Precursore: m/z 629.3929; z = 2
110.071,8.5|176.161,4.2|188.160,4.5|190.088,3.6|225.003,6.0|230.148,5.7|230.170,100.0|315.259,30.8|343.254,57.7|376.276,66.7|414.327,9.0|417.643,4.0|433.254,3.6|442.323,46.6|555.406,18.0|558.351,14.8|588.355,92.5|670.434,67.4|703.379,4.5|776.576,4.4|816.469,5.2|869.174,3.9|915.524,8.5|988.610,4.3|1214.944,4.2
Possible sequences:
1) (tmt)-LVIDPDK(tmt), probability 0.99
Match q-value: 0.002
Protein match: Mitogen-activated protein kinase 9 (MAPK9, P45984)
Position in protein: 302-308
Taxon: Homo sapiens
Observed mass: 1256.771 Da
Peptide ends: one end was not made by the enzyme
Residues the ladder does not order: P5-D6
Labelled peaks: 230.170 [cleaved tag], 315.259 [a1], 343.254 [b1], 376.276 [y1], 414.327 [a2], 442.323 [b2], 555.406 [b3], 588.355 [y3], 670.434 [b4], 703.379 [y4], 816.469 [y5]

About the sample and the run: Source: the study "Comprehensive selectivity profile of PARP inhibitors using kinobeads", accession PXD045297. This sample is of Homo sapiens origin. Conditions of this sample: material: lysate mix of HEK293, K-562, HepG2 cells and placenta; method: kinobeads pull-down, TMT labelled. Protease for the digest: trypsin.